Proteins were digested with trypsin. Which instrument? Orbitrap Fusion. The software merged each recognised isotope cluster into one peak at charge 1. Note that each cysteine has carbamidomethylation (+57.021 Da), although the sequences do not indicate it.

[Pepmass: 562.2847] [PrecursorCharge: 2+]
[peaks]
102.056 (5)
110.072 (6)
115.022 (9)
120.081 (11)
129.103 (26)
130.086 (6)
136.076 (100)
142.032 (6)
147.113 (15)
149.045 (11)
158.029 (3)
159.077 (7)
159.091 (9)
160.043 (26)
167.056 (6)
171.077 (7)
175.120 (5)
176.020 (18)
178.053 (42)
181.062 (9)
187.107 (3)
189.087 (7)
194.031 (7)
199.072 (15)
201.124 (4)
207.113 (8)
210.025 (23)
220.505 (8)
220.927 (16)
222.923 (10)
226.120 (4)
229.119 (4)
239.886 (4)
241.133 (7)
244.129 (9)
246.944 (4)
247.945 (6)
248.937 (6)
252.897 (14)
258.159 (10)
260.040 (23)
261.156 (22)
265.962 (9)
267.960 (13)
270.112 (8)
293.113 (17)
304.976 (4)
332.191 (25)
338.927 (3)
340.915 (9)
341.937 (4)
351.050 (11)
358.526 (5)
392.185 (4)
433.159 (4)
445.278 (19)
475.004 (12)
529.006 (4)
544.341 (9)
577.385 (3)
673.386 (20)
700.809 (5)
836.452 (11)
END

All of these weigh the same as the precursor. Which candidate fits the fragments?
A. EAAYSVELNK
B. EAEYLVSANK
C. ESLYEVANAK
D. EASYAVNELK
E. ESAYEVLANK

E. Number of matched b and y ions: 2 for A, 3 for B, 2 for C, 3 for D and 7 for E.

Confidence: 99%
Matched peaks: y(1) = 147.113; y(2) = 261.156; y(3) = 332.191; y(4) = 445.278; y(5) = 544.341; y(6) = 673.386; y(7) = 836.452; y(1)-H2O = 129.103; y(1)-NH3 = 130.086; y(2)-NH3 = 244.129; b(2)-H2O = 199.072; b(3)-H2O = 270.112; a(1) = 102.056; a(2) = 189.087; int YEV = 392.185; immonium Y = 136.076